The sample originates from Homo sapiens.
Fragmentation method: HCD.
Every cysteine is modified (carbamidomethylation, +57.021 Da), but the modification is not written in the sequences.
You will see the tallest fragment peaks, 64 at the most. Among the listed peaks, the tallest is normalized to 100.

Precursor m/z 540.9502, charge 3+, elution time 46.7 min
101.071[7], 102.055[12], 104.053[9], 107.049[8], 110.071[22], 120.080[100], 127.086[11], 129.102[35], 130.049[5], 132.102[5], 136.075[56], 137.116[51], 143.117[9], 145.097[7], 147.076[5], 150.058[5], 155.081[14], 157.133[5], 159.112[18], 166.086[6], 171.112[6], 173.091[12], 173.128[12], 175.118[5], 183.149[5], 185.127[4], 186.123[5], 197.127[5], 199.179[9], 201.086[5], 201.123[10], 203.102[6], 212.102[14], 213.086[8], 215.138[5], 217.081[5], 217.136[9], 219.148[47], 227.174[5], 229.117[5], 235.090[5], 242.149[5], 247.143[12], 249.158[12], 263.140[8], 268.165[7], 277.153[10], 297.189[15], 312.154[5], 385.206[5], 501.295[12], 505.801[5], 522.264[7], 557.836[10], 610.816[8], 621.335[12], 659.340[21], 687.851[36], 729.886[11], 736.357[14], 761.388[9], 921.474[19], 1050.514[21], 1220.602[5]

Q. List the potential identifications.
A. VFGPGIEGKDVFREA (0.99)

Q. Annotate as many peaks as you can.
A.
ion	m/z
imm. E	102.06
imm. F	120.08
y2-H2O	201.09
GPG internal	212.10
a2	219.15
b2	247.14
PGI internal	268.17
y4	522.26
y11²⁺	610.82
y5	621.34
y12²⁺	659.34
y13²⁺	687.85
y6	736.36
y14²⁺	761.39
y8	921.47
y9	1050.51